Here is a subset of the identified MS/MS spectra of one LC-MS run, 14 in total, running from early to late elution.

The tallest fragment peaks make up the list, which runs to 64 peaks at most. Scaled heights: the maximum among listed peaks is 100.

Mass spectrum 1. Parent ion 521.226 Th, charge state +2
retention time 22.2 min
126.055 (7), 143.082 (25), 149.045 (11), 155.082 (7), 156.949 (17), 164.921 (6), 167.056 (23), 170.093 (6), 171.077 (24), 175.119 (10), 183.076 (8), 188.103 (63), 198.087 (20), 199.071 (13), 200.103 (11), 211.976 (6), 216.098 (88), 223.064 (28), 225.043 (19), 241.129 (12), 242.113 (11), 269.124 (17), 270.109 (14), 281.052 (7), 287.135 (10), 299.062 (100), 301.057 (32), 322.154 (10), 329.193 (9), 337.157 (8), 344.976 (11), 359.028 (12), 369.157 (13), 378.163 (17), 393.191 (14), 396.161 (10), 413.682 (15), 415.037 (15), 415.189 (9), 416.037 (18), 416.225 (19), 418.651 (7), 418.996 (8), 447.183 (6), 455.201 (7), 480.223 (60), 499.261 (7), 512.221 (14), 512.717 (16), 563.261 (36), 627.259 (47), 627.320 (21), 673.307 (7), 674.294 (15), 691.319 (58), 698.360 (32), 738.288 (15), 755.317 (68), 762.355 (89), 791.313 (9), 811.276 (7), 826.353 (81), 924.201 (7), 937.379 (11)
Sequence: NTAQM[Oxidation]SAM[Oxidation]R
Est. probability: 0.99
Calculated mass: 1040.4379 Da
Fragment ions:
175.119	y1
188.103	a2
198.087	b2-H2O
199.071	b2-NH3
200.103	int AQ
216.098	b2
269.124	b3-H2O
270.109	b3-NH3
287.135	b3
322.154	y2
329.193	y3-CH4SO
369.157	y6-H2O²⁺
378.163	y6²⁺
393.191	y3
413.682	y7²⁺
416.225	y4-CH4SO
455.201	y8-H2O²⁺
480.223	y4
512.221	p-H2O²⁺
512.717	p-NH3²⁺
563.261	y5-CH4SO
627.259	y5
691.319	y6-CH4SO
738.288	y6-NH3
755.317	y6
762.355	y7-CH4SO
826.353	y7

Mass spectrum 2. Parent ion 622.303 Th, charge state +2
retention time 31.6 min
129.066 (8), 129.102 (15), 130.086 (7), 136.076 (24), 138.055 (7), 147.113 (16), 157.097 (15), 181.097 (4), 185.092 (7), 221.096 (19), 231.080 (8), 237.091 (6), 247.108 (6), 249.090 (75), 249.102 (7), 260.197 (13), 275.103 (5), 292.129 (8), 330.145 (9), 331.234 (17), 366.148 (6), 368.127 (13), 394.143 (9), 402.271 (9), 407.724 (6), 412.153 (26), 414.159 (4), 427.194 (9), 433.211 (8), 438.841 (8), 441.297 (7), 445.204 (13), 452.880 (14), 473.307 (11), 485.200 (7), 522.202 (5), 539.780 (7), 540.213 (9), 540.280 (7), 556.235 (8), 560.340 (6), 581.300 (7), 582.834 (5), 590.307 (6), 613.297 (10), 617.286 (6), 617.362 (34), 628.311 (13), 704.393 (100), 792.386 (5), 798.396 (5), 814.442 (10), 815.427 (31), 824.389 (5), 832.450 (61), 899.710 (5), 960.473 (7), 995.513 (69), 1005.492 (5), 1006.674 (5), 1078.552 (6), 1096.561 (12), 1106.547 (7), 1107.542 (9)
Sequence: M[Oxidation]TYQSGSAAAIK
Est. probability: 0.99
Calculated mass: 1242.5914 Da
Fragment ions:
129.102	y1-H2O
130.086	y1-NH3
136.076	Y immonium
147.113	y1
185.092	b2-CH4SO
221.096	a2
231.080	b2-H2O
249.090	b2
260.197	y2
292.129	int YQ
331.234	y3
394.143	b3-H2O
402.271	y4
407.724	y9-H2O²⁺
412.153	b3
473.307	y5
522.202	b4-H2O
539.780	y11-H2O²⁺
540.213	b4
540.280	y11-H2O²⁺ M+1
560.340	y6
590.307	p-CH4SO²⁺
613.297	p-H2O²⁺
617.362	y7
704.393	y8
814.442	y9-H2O
815.427	y9-NH3
832.450	y9
995.513	y10
1078.552	y11-H2O
1096.561	y11

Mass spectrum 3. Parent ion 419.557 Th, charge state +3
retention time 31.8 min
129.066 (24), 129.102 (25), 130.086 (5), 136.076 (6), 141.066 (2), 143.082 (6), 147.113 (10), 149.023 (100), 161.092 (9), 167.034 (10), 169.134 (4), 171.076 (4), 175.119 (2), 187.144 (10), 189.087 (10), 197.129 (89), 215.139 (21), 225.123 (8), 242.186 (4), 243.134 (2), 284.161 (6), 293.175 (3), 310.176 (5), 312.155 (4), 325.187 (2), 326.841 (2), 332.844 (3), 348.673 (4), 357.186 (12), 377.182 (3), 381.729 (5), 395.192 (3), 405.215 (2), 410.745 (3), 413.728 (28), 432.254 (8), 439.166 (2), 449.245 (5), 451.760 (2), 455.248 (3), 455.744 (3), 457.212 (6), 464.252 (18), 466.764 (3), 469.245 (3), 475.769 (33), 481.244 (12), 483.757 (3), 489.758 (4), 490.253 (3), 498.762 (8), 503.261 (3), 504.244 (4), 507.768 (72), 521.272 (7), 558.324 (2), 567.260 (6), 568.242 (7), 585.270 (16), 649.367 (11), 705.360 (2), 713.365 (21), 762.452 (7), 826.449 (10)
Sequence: EISTLKQM[Oxidation]YK
Est. probability: 0.99
Calculated mass: 1255.6482 Da
Fragment ions:
129.102	y1-H2O
130.086	y1-NH3
136.076	Y immonium
147.113	y1
215.139	a2
225.123	b2-H2O
243.134	b2
310.176	y2
312.155	b3-H2O
325.187	y5-CH4SO²⁺
348.673	y5-NH3²⁺
357.186	y5²⁺
381.729	y6-CH4SO²⁺
405.215	y6-NH3²⁺
413.728	y6²⁺
432.254	y7-CH4SO²⁺
439.166	int QM[Oxidation]Y
455.248	y7-H2O²⁺
455.744	y7-NH3²⁺
457.212	y3
464.252	y7²⁺
475.769	y8-CH4SO²⁺
498.762	y8-H2O²⁺
507.768	y8²⁺
521.272	y4-CH4SO
567.260	y4-H2O
568.242	y4-NH3
585.270	y4
649.367	y5-CH4SO
713.365	y5
762.452	y6-CH4SO
826.449	y6

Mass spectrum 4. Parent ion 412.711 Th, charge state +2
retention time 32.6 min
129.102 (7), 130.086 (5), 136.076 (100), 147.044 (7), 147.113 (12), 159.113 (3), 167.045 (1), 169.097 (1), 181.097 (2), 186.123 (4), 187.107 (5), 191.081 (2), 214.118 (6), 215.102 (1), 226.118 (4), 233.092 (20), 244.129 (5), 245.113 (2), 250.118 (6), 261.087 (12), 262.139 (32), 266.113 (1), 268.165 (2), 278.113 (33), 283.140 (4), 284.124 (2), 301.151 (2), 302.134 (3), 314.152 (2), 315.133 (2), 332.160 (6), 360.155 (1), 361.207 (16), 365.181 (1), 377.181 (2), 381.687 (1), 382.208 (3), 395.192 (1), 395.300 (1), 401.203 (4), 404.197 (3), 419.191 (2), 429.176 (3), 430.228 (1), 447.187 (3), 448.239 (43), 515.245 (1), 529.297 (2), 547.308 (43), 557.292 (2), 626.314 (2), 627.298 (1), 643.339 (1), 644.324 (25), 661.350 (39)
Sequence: YNVSVDK
Est. probability: 0.99
Calculated mass: 823.4076 Da
Fragment ions:
129.102	y1-H2O
130.086	y1-NH3
136.076	Y immonium
147.113	y1
159.113	int VS-CO
169.097	int VS-H2O
186.123	int NV-CO
187.107	int VS
214.118	int NV
215.102	int VD
244.129	y2-H2O
245.113	y2-NH3
250.118	a2
261.087	b2-NH3
262.139	y2
278.113	b2
283.140	int NVS-H2O
284.124	int SVD-H2O
301.151	int NVS
302.134	int SVD
360.155	b3-NH3
361.207	y3
377.181	b3
401.203	int VSVD
404.197	p-NH3²⁺
430.228	y4-H2O
447.187	b4-NH3
448.239	y4
529.297	y5-H2O
547.308	y5
643.339	y6-H2O
644.324	y6-NH3
661.350	y6

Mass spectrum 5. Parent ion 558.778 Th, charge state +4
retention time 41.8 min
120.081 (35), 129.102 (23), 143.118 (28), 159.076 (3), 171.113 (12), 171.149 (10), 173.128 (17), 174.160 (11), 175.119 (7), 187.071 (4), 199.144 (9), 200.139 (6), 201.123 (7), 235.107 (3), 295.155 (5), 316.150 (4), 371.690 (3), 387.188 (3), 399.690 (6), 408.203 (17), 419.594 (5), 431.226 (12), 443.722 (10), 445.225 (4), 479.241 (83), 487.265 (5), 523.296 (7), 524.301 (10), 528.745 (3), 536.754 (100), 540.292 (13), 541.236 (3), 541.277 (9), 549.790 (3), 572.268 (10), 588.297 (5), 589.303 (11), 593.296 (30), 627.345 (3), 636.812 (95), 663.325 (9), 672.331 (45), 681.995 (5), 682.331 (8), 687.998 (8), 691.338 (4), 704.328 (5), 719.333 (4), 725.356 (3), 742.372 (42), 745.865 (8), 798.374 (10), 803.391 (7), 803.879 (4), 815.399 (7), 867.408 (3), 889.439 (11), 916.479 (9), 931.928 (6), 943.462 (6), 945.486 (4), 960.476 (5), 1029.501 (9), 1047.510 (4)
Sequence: GLAKEQDFASIDAAPEERER
Est. probability: 0.99
Calculated mass: 2231.0818 Da
Fragment ions:
120.081	F immonium
143.118	a2
159.076	int AS
171.113	b2
173.128	int SI-CO
175.119	y1
187.071	int DA
200.139	int AK
201.123	int SI
295.155	y4²⁺
316.150	int SID
371.690	b7²⁺
387.188	int ASID
399.690	y6-NH3²⁺
408.203	y6²⁺
443.722	y7²⁺
445.225	b8²⁺
479.241	y8²⁺
536.754	y9²⁺
589.303	y4
593.296	y10²⁺
627.345	b6
636.812	y11²⁺
663.325	y12-H2O²⁺
672.331	y12²⁺
687.998	y18³⁺
742.372	b7
745.865	y13²⁺
798.374	y6-NH3
815.399	y6
867.408	y15²⁺
889.439	b8
931.928	y16²⁺
960.476	b9
1029.501	b19²⁺
1047.510	b10

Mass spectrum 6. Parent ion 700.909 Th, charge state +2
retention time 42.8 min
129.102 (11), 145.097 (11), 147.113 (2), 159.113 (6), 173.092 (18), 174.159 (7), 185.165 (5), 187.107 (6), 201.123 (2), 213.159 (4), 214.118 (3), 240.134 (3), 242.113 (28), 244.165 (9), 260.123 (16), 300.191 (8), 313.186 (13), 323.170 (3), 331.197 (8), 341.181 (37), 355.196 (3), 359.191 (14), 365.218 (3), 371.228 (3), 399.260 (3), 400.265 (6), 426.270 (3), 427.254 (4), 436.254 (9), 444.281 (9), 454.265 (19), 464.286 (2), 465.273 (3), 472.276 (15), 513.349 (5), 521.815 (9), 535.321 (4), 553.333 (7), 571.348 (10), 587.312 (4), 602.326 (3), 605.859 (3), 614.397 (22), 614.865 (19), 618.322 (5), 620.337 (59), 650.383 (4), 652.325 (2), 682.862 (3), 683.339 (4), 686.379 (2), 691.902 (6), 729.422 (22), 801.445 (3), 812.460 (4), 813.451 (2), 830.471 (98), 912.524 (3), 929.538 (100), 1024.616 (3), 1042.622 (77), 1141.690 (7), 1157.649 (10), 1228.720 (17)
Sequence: TASVLVTDTIRPK
Est. probability: 0.99
Calculated mass: 1399.8035 Da
Fragment ions:
129.102	y1-H2O
145.097	a2
147.113	y1
159.113	int SV-CO
173.092	b2
185.165	int VL-CO
187.107	int SV
201.123	int VT
213.159	int VL
242.113	b3-H2O
244.165	y2
260.123	b3
300.191	int SVL
331.197	a4
341.181	b4-H2O
359.191	b4
365.218	y6²⁺
371.228	int ASVL
399.260	int SVLV
400.265	y3
444.281	a5
454.265	b5-H2O
465.273	y8²⁺
472.276	b5
513.349	y4
521.815	y9²⁺
553.333	b6-H2O
571.348	b6
605.859	y11-H2O²⁺
614.397	y5
614.865	y11²⁺
650.383	y12²⁺
691.902	p-H2O²⁺
729.422	y6
812.460	y7-H2O
813.451	y7-NH3
830.471	y7
929.538	y8
1024.616	y9-H2O
1042.622	y9
1141.690	y10
1157.649	b11
1228.720	y11

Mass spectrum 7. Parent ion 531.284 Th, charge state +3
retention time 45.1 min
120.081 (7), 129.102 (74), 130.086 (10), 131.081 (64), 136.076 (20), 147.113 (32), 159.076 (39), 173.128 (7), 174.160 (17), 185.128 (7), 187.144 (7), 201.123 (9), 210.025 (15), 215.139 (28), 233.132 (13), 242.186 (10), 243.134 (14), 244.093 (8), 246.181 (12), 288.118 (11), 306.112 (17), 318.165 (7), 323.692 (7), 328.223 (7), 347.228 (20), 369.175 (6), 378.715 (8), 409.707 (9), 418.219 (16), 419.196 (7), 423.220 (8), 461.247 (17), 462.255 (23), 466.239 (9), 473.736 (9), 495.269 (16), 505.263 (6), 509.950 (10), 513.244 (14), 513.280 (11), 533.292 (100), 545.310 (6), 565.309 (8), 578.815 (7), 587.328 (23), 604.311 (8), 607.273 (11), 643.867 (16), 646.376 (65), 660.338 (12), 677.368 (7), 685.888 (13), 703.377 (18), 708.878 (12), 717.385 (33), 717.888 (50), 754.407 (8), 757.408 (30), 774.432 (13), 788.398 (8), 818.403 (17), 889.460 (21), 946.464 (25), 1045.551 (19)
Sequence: SAM[Oxidation]LKGVDQLADTVK
Est. probability: 0.99
Calculated mass: 1590.8287 Da
Fragment ions:
129.102	y1-H2O
130.086	y1-NH3
131.081	a2
147.113	y1
159.076	b2
173.128	int TV-CO
185.128	int LA
201.123	int TV
242.186	int LK
244.093	int DQ
246.181	y2
288.118	int ADT
306.112	b3
323.692	y6²⁺
347.228	y3
378.715	y7-H2O²⁺
409.707	b8²⁺
419.196	b4
462.255	y4
473.736	b9²⁺
509.950	p-CH4SO³⁺
533.292	y5
578.815	y11-NH3²⁺
587.328	y11²⁺
604.311	b6
643.867	y12²⁺
646.376	y6
703.377	b7
708.878	y13-NH3²⁺
717.385	y13²⁺
717.888	y13²⁺ M+1
754.407	b8-CH4SO
757.408	y7-NH3
774.432	y7
818.403	b8
889.460	y8
946.464	b9
1045.551	y10

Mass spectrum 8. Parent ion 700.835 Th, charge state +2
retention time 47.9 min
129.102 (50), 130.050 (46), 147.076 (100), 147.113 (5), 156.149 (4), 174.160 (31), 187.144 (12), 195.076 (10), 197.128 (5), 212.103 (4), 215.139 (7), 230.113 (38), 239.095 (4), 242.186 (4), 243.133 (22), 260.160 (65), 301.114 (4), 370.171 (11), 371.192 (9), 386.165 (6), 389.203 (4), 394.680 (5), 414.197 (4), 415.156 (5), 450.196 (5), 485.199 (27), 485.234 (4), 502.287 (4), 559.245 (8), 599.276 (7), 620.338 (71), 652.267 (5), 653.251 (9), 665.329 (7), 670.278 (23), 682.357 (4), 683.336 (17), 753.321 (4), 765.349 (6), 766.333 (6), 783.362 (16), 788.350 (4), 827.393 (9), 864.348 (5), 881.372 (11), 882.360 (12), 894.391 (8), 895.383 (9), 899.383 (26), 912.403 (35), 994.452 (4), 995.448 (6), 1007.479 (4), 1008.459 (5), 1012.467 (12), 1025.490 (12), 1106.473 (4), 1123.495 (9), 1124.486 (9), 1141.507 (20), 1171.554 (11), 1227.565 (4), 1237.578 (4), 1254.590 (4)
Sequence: TQPSANDGQIEIQ
Est. probability: 0.99
Calculated mass: 1399.6579 Da
Fragment ions:
130.050	y1-NH3
147.076	y1
212.103	b2-H2O
230.113	b2
243.133	y2-NH3
260.160	y2
301.114	int AND
370.171	int PSAN
371.192	y3-H2O
389.203	y3
414.197	b4
415.156	int NDGQ
485.199	int PSAND
485.234	b5
502.287	y4
599.276	b6
753.321	b8-H2O
881.372	b9-H2O
882.360	b9-NH3
899.383	b9
994.452	b10-H2O
995.448	b10-NH3
1012.467	b10
1123.495	b11-H2O
1124.486	b11-NH3
1141.507	b11
1171.554	y11
1237.578	b12-NH3
1254.590	b12

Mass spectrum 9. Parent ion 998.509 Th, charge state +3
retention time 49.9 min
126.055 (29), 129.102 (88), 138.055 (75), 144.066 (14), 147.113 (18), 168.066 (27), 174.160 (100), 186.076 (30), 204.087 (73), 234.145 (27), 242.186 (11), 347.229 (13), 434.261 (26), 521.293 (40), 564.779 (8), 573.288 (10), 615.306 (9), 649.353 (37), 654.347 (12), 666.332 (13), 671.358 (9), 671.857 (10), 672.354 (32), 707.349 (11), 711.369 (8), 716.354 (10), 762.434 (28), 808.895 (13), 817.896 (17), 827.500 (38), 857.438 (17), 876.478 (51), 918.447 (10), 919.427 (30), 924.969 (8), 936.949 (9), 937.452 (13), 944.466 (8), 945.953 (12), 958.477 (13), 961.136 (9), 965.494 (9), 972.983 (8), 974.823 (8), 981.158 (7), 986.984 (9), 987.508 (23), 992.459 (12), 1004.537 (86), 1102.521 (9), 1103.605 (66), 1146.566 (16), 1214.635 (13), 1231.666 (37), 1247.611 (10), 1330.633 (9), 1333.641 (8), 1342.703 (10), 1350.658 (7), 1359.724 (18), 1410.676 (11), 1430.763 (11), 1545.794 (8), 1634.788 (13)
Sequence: ESLKDVGQSTTTTTNAQQVQNLQSSLSK
Est. probability: 0.99
Calculated mass: 2992.4949 Da
Fragment ions:
129.102	y1-H2O
147.113	y1
234.145	y2
242.186	int LK
347.229	y3
434.261	y4
521.293	y5
564.779	b11-H2O²⁺
573.288	b5
615.306	b12-H2O²⁺
649.353	y6
654.347	b6-H2O
671.358	y12-H2O²⁺
671.857	y12-NH3²⁺
672.354	b6
711.369	b7-H2O
716.354	b14-H2O²⁺
762.434	y7
808.895	b16-H2O²⁺
817.896	b16²⁺
857.438	b8
876.478	y8
936.949	b18-H2O²⁺
937.452	b18-H2O²⁺ M+1
944.466	b9
945.953	b18²⁺
986.984	b19-NH3²⁺
987.508	y9-NH3
1004.537	y9
1103.605	y10
1146.566	b11
1214.635	y11-NH3
1231.666	y11
1247.611	b12
1342.703	y12-NH3
1359.724	y12
1430.763	y13
1634.788	b16

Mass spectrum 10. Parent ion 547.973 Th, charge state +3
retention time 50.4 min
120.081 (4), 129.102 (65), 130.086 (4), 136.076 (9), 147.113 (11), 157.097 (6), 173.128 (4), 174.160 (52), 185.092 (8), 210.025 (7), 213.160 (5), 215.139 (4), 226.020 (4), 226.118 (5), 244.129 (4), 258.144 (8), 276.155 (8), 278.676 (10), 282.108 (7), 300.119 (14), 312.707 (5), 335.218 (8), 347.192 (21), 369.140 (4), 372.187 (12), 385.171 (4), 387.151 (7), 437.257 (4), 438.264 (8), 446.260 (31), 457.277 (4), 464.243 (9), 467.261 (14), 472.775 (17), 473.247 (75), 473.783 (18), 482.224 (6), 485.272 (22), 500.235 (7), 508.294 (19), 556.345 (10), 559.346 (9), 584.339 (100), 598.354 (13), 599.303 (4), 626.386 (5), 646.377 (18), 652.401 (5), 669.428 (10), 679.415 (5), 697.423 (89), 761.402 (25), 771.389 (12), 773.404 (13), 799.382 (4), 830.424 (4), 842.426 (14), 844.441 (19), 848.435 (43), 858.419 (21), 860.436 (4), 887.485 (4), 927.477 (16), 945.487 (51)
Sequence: AGDKLVLPSDSIVAEK
Est. probability: 0.99
Calculated mass: 1640.8985 Da
Fragment ions:
129.102	y1-H2O
130.086	y1-NH3
147.113	y1
157.097	int PS-CO
185.092	int PS
213.160	int LV
244.129	int DK
258.144	y2-H2O
276.155	y2
282.108	int PSD-H2O
300.119	int PSD
347.192	y3
372.187	b4
387.151	int PSDS
446.260	y4
457.277	a5
464.243	y9-H2O²⁺
467.261	b5-H2O
473.247	y9²⁺
485.272	b5
500.235	int PSDSI
556.345	a6
559.346	y5
584.339	b6
599.303	int PSDSIV
646.377	y6
669.428	a7
679.415	b7-H2O
697.423	b7
761.402	y7
830.424	y8-H2O
848.435	y8
927.477	y9-H2O
945.487	y9

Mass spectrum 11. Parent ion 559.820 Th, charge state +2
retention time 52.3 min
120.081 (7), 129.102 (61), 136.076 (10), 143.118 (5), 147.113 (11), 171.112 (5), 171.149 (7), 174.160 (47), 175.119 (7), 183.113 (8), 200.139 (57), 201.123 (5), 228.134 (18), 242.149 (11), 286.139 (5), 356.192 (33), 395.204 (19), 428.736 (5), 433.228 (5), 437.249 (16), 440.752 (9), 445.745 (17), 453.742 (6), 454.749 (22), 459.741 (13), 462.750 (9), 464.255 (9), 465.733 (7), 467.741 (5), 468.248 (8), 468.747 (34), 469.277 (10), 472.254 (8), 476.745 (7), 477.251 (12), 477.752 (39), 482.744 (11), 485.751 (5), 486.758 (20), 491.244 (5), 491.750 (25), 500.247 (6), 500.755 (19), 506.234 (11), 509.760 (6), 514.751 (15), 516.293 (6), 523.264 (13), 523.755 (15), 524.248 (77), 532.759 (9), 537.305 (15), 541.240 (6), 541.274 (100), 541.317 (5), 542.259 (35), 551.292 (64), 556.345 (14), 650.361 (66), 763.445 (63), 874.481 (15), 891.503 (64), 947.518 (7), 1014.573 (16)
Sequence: NLQLVGVGYR
Est. probability: 0.99
Calculated mass: 1117.6244 Da
Fragment ions:
136.076	Y immonium
175.119	y1
200.139	a2
228.134	b2
356.192	b3
395.204	y3
469.277	b4
551.292	y5
650.361	y6
763.445	y7
874.481	y8-NH3
891.503	y8

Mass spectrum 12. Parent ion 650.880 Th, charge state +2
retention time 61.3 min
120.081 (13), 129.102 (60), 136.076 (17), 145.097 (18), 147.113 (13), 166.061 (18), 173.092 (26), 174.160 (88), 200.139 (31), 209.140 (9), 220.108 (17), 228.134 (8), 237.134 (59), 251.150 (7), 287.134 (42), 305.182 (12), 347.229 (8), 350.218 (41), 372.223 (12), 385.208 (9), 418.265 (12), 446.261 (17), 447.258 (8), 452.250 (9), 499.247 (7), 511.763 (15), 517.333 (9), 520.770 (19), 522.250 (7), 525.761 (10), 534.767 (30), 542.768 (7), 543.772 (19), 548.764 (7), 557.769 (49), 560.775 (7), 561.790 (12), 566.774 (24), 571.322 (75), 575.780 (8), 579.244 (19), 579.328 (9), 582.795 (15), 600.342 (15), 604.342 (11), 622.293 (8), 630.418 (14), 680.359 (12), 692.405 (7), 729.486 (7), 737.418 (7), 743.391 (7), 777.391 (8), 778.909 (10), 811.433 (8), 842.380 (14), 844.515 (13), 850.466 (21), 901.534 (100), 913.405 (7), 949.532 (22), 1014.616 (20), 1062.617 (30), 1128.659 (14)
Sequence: TANIGDVIVATVK
Est. probability: 0.99
Calculated mass: 1299.7398 Da
Fragment ions:
129.102	y1-H2O
145.097	a2
147.113	y1
173.092	b2
287.134	b3
347.229	y3
385.208	int IGDV
418.265	y4
517.333	y5
630.418	y6
729.486	y7
844.515	y8
901.534	y9
1014.616	y10
1128.659	y11

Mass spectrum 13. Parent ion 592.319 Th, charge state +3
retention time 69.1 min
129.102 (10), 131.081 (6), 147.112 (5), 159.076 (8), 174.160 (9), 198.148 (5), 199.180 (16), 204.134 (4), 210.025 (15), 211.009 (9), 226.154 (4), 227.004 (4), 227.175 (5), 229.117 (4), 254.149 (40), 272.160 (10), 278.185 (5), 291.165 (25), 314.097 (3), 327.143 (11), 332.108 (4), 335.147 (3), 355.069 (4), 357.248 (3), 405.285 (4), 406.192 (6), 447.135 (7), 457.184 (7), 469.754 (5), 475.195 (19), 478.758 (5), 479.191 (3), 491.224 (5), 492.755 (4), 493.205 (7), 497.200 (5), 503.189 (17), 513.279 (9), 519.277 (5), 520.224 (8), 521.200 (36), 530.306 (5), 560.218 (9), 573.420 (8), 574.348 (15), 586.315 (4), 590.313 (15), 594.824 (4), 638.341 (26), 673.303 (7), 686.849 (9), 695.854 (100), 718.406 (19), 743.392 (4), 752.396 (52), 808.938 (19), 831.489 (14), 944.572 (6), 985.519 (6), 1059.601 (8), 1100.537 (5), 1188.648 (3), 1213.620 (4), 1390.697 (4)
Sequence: GTLIDSEDLIKALDSGK
Est. probability: 0.99
Calculated mass: 1773.9360 Da
Fragment ions:
129.102	y1-H2O
131.081	a2
147.112	y1
159.076	b2
199.180	int LI-CO
204.134	y2
227.175	int LI
229.117	int ID
254.149	b3-H2O
272.160	b3
291.165	y3
314.097	int DSE-H2O
332.108	int DSE
406.192	y4
447.135	int DSED
519.277	y5
530.306	y10²⁺
586.315	p-H2O³⁺
590.313	y6
594.824	y11²⁺
638.341	y12²⁺
686.849	y13-H2O²⁺
695.854	y13²⁺
718.406	y7
743.392	y14-H2O²⁺
752.396	y14²⁺
808.938	y15²⁺
831.489	y8
944.572	y9
1059.601	y10
1188.648	y11
1390.697	y13

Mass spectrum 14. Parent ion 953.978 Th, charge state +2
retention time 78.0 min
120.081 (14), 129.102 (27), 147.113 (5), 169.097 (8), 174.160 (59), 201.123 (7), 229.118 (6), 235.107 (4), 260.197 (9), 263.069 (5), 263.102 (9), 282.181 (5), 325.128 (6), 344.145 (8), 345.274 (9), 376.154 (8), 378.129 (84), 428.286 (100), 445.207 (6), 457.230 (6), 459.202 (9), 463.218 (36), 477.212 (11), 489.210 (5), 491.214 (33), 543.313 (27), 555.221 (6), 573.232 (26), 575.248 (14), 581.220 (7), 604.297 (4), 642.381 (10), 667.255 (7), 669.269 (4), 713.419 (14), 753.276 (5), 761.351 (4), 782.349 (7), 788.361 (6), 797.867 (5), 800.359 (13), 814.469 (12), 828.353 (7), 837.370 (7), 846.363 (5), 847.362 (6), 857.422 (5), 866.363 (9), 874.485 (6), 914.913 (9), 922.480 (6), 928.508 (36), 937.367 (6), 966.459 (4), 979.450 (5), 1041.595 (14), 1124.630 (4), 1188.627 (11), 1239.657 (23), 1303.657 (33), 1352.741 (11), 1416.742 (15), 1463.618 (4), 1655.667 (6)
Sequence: FDDIIDM[Oxidation]INTAVDPAIK
Est. probability: 0.99
Calculated mass: 1905.9394 Da
Fragment ions:
120.081	F immonium
129.102	y1-H2O
147.113	y1
169.097	int PA
201.123	int DI-CO
229.118	int DI
235.107	a2
260.197	y2
263.069	int DM[Oxidation]
263.102	b2
282.181	int PAI
344.145	int DDI
376.154	int IDM[Oxidation]
378.129	b3
428.286	y4
457.230	int DDII
463.218	a4
491.214	b4
543.313	y5
604.297	b5
642.381	y6
713.419	y7
814.469	y8
866.363	b7
928.508	y9
979.450	b8
1041.595	y10
1124.630	y11-CH4SO
1188.627	y11
1239.657	y12-CH4SO
1303.657	y12
1352.741	y13-CH4SO
1416.742	y13

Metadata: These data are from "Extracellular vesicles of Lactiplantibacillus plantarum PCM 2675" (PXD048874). Experimental condition: organism: Lactiplantibacillus plantarum; strain: PCM 2675; material: extracellular vesicles; medium: MRS agar. The protease used was trypsin. Analysis was carried out on Q Exactive HF.